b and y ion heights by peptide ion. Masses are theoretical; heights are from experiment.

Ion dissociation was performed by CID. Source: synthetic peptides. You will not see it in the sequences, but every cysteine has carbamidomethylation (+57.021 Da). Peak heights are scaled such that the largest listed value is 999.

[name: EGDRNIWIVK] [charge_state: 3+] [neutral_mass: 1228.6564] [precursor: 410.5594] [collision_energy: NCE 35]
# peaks
{147.113, 51} y1
{180.136, 20} y3++
{187.071, 209} b2
{246.181, 59} y2
{273.176, 252} y4++
{286.625, 3} b5++
{302.098, 2} b3
{329.718, 45} y5++
{343.167, 59} b6++
{359.265, 356} y3
{386.739, 19} y6++
{436.206, 15} b7++
{458.199, 32} b4
{464.790, 9} y7++
{522.303, 26} y8++
{542.283, 10} b9++
{545.345, 999} y4
{550.814, 25} y9++
{572.242, 5} b5
{658.429, 8} y5
{685.326, 3} b6
{772.472, 4} y6
{871.406, 1} b7
{984.490, 1} b8

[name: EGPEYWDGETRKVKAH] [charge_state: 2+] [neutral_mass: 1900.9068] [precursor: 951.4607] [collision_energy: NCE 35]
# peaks
{284.124, 4} b3
{355.209, 66} y3
{413.167, 15} b4
{454.277, 38} y4
{513.296, 105} y9++
{576.230, 55} b5
{582.372, 29} y5
{660.778, 5} b11++
{663.849, 30} y11++
{724.826, 22} b12++
{738.473, 38} y6
{745.381, 267} y12++
{762.309, 26} b6
{774.360, 99} b13++
{809.902, 61} y13++
{838.407, 196} b14++
{839.521, 199} y7
{858.429, 188} y14++
{873.926, 999} b15++
{877.336, 247} b7
{886.939, 559} y15++
{934.358, 275} b8
{968.564, 18} y8
{1025.585, 832} y9
{1063.400, 38} b9
{1140.612, 98} y10
{1164.448, 3} b10
{1320.549, 31} b11
{1326.691, 93} y11
{1448.644, 38} b12
{1489.755, 31} y12
{1547.713, 84} b13
{1618.797, 3} y13
{1675.807, 71} b14
{1746.845, 35} b15

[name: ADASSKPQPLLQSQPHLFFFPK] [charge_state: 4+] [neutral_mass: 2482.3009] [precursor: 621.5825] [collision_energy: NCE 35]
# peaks
{187.071, 54} b2
{244.166, 11} y2
{258.108, 74} b3
{280.637, 1} b6++
{312.509, 4} y7+++
{329.164, 4} b7++
{343.189, 9} y5++
{345.140, 30} b4
{387.547, 12} y9+++
{391.234, 14} y3
{393.193, 31} b8++
{399.731, 1} y6++
{416.557, 7} y10+++
{441.719, 46} b9++
{459.243, 30} y11+++
{468.261, 9} y7++
{496.938, 97} y12+++
{498.261, 92} b10++
{516.787, 119} y8++
{534.633, 12} y13+++
{538.302, 15} y4
{560.267, 29} b6
{562.625, 26} b16+++
{580.816, 37} y9++
{600.320, 40} b17+++
{624.332, 9} y10++
{642.021, 94} y16+++
{649.343, 16} b18+++
{657.320, 18} b7
{662.349, 35} b13++
{685.371, 173} y5
{688.362, 416} y11++
{698.365, 5} b19+++
{713.730, 18} y18+++
{726.378, 23} b14++
{744.904, 999} y12++
{747.388, 36} b20+++
{774.904, 12} b15++
{779.739, 14} b21+++
{785.379, 109} b8
{801.446, 77} y13++
{804.762, 305} y21+++
{843.434, 3} b16++
{849.972, 448} y14++
{882.432, 4} b9
{935.514, 3} y7
{962.528, 50} y16++
{973.510, 1} b18++
{995.516, 27} b10
{1032.567, 36} y8
{1047.044, 6} b19++
{1108.600, 8} b11
{1113.607, 3} y19++
{1120.579, 1} b20++
{1160.625, 4} y9
{1206.639, 1} y21++
{1247.657, 4} y10

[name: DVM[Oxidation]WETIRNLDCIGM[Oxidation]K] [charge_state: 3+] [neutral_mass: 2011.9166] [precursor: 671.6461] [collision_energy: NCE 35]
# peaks
{215.103, 20} b2
{294.148, 9} y2
{312.646, 3} y5++
{351.170, 33} y3
{362.138, 141} b3
{370.159, 9} y6++
{426.701, 14} y7++
{464.254, 15} y4
{483.723, 6} y8++
{524.250, 61} b8++
{548.217, 43} b4
{561.773, 155} y9++
{581.271, 88} b9++
{618.315, 98} y10++
{624.284, 110} y5
{637.814, 130} b10++
{677.260, 10} b5
{695.327, 45} b11++
{733.361, 264} y12++
{739.311, 210} y6
{775.342, 46} b12++
{778.308, 41} b6
{826.400, 999} y13++
{831.884, 41} b13++
{852.395, 29} y7
{860.395, 32} b14++
{891.392, 71} b7
{899.918, 932} y14++
{949.452, 12} y15++
{966.438, 64} y8
{1047.493, 11} b8
{1122.539, 4} y9
{1161.536, 19} b9
{1235.624, 1} y10
{1274.620, 4} b10
{1389.647, 3} b11

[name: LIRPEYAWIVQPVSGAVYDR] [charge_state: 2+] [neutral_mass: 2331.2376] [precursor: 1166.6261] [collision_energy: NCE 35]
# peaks
{383.277, 287} b3
{453.209, 66} y3
{480.329, 50} b4
{546.278, 22} y10++
{552.278, 66} y4
{595.812, 22} y11++
{609.372, 412} b5
{621.356, 52} b10++
{623.315, 85} y5
{652.354, 15} y12++
{680.336, 113} y6
{685.385, 30} b11++
{745.394, 55} y13++
{767.368, 111} y7
{772.435, 61} b6
{780.912, 13} y14++
{783.446, 45} b13++
{843.472, 128} b7
{855.472, 15} b15++
{862.444, 20} y15++
{866.437, 39} y8
{940.525, 31} b17++
{963.489, 841} y9
{975.491, 59} y17++
{1029.552, 342} b8
{1079.570, 24} b19++
{1091.548, 388} y10
{1142.636, 224} b9
{1190.616, 333} y11
{1241.704, 357} b10
{1303.700, 500} y12
{1369.763, 999} b11
{1489.780, 357} y13
{1560.817, 265} y14
{1565.884, 172} b13
{1652.916, 117} b14
{1709.937, 48} b15
{1723.880, 469} y15
{1780.974, 77} b16
{1880.043, 56} b17
{1949.976, 691} y17

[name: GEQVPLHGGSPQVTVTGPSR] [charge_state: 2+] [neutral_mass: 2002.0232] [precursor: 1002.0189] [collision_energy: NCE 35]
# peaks
{315.130, 36} b3
{359.204, 11} y3
{414.198, 24} b4
{416.225, 46} y4
{511.251, 6} b5
{517.273, 88} y5
{521.288, 9} y10++
{530.265, 4} b11++
{593.315, 1} y12++
{594.294, 2} b12++
{616.341, 52} y6
{621.826, 5} y13++
{624.335, 20} b6
{643.828, 1} b13++
{690.355, 218} y14++
{694.352, 1} b14++
{717.389, 130} y7
{746.897, 15} y15++
{761.394, 178} b7
{795.423, 999} y16++
{816.457, 41} y8
{818.416, 51} b8
{822.921, 5} b17++
{844.958, 141} y17++
{871.447, 4} b18++
{875.437, 39} b9
{908.987, 46} y18++
{914.963, 3} b19++
{944.516, 55} y9
{962.469, 112} b10
{973.508, 11} y19++
{1041.569, 353} y10
{1059.522, 3} b11
{1128.601, 76} y11
{1185.622, 167} y12
{1187.580, 46} b12
{1242.644, 663} y13
{1286.649, 56} b13
{1379.703, 188} y14
{1387.696, 16} b14
{1486.765, 45} b15
{1492.787, 33} y15
{1587.812, 23} b16
{1589.839, 307} y16
{1644.834, 9} b17
{1688.908, 4} y17
{1741.887, 1} b18
{1828.919, 5} b19

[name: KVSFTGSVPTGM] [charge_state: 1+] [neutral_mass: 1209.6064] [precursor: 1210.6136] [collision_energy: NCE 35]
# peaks
{405.180, 47} y4
{462.271, 17} b4
{504.249, 8} y5
{563.319, 19} b5
{591.281, 3} y6
{620.340, 28} b6
{648.302, 7} y7
{707.372, 56} b7
{749.350, 28} y8
{806.441, 999} b8
{896.418, 12} y9
{903.493, 20} b9
{983.450, 10} y10
{1004.541, 76} b10
{1061.563, 62} b11
{1082.519, 11} y11

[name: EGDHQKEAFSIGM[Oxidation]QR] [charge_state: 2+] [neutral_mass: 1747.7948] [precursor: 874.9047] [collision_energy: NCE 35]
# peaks
{302.098, 12} b3
{303.178, 24} y2
{439.157, 81} b4
{448.199, 13} b8++
{450.213, 28} y3
{463.232, 13} y8++
{507.234, 123} y4
{565.249, 86} b10++
{567.216, 121} b5
{620.318, 97} y5
{655.830, 67} y11++
{695.311, 61} b6
{707.350, 335} y6
{723.820, 65} b13++
{724.359, 999} y12++
{781.873, 127} y13++
{810.383, 568} y14++
{854.419, 174} y7
{895.390, 70} b8
{925.456, 248} y8
{1042.459, 110} b9
{1054.499, 343} y9
{1129.491, 28} b10
{1182.594, 223} y10
{1242.575, 100} b11
{1310.652, 80} y11
{1446.632, 36} b13
{1574.690, 27} b14
{1619.760, 11} y14

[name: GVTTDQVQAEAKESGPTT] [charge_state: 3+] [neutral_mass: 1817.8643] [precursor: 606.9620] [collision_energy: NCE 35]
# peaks
{221.113, 29} y2
{258.145, 51} b3
{318.166, 69} y3
{359.193, 27} b4
{360.182, 4} y7++
{375.187, 225} y4
{395.701, 37} y8++
{460.222, 53} y9++
{462.219, 44} y5
{474.219, 52} b5
{495.741, 111} y10++
{559.770, 75} y11++
{591.262, 62} y6
{602.278, 1} b6
{609.304, 3} y12++
{614.812, 9} b12++
{673.333, 61} y13++
{679.333, 45} b13++
{701.346, 71} b7
{719.357, 122} y7
{722.849, 999} b14++
{730.847, 49} y14++
{751.360, 229} b15++
{781.371, 140} y15++
{790.394, 90} y8
{799.886, 286} b16++
{829.405, 66} b8
{831.894, 426} y16++
{850.410, 636} b17++
{881.429, 3} y17++
{900.442, 34} b9
{919.437, 42} y9
{990.474, 46} y10
{1029.485, 23} b10
{1100.522, 25} b11
{1118.532, 4} y11
{1228.617, 1} b12
{1345.659, 3} y13
{1357.659, 1} b13
{1501.713, 1} b15

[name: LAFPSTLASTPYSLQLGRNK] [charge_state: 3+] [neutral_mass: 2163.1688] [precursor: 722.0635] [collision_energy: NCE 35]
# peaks
{209.132, 1} y3++
{261.156, 2} y2
{294.185, 1} y5++
{332.197, 52} b3
{358.214, 1} y6++
{417.257, 1} y3
{429.250, 6} b4
{458.272, 2} y8++
{474.278, 6} y4
{516.282, 4} b5
{587.362, 4} y5
{588.330, 23} y10++
{617.329, 17} b6
{638.854, 20} y11++
{682.370, 41} y12++
{715.421, 2} y6
{730.413, 4} b7
{774.431, 64} y14++
{801.451, 9} b8
{824.954, 26} y15++
{828.505, 1} y7
{868.471, 67} y16++
{888.483, 6} b9
{915.537, 3} y8
{916.997, 999} y17++
{952.517, 8} b18++
{990.531, 173} y18++
{1009.539, 5} b19++
{1026.050, 33} y19++
{1078.600, 1} y9
{1086.583, 1} b11
{1175.653, 5} y10
{1276.701, 1} y11
{1363.733, 1} y12
{1434.770, 1} y13
{1577.821, 1} b15

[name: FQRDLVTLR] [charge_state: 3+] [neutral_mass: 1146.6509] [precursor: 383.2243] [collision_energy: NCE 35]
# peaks
{144.605, 2} y2++
{175.119, 133} y1
{195.129, 73} y3++
{216.621, 12} b3++
{244.663, 131} y4++
{274.135, 169} b4++
{276.134, 59} b2
{288.203, 163} y2
{301.205, 16} y5++
{330.677, 295} b5++
{358.719, 25} y6++
{389.251, 999} y3
{430.735, 36} b7++
{432.235, 50} b3
{436.769, 330} y7++
{488.319, 361} y4
{500.799, 281} y8++
{547.262, 120} b4
{601.403, 49} y5
{660.346, 273} b5
{716.430, 5} y6
{759.415, 46} b6
{860.462, 2} b7
{872.531, 1} y7

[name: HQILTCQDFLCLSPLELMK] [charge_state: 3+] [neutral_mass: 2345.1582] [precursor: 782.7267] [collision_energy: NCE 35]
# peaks
{266.125, 9} b2
{278.153, 11} y2
{297.174, 4} b5++
{317.186, 3} y5++
{365.712, 13} y6++
{377.189, 3} b6++
{379.209, 16} b3
{391.237, 26} y3
{409.228, 15} y7++
{441.219, 18} b7++
{492.293, 31} b4
{520.280, 30} y4
{545.785, 66} y9++
{572.266, 94} b9++
{593.341, 33} b5
{602.327, 68} y10++
{628.808, 67} b10++
{633.364, 30} y5
{675.862, 33} y11++
{708.824, 286} b11++
{730.417, 277} y6
{733.375, 60} y12++
{753.371, 108} b6
{765.366, 999} b12++
{797.404, 11} y13++
{808.882, 191} b13++
{817.449, 477} y7
{857.408, 10} b14++
{877.420, 23} y14++
{881.430, 36} b7
{913.950, 31} b15++
{930.533, 187} y8
{978.471, 80} b16++
{984.486, 26} y16++
{996.457, 47} b8
{1035.013, 44} b17++
{1041.028, 13} y17++
{1090.563, 153} y9
{1100.534, 398} b18++
{1105.057, 11} y18++
{1143.525, 46} b9
{1203.648, 34} y10
{1256.609, 38} b10
{1416.640, 10} b11
{1465.743, 2} y12
{1616.756, 1} b13

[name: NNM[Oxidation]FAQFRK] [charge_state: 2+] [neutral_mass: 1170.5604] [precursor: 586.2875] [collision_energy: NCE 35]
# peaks
{229.093, 255} b2
{303.214, 221} y2
{376.129, 327} b3
{398.727, 40} y6++
{450.282, 782} y3
{472.245, 442} y7++
{513.235, 296} b8++
{523.197, 201} b4
{529.266, 820} y8++
{594.234, 69} b5
{649.378, 711} y5
{722.293, 105} b6
{796.446, 999} y6
{869.361, 58} b7
{943.482, 332} y7
{1025.462, 236} b8
{1057.525, 13} y8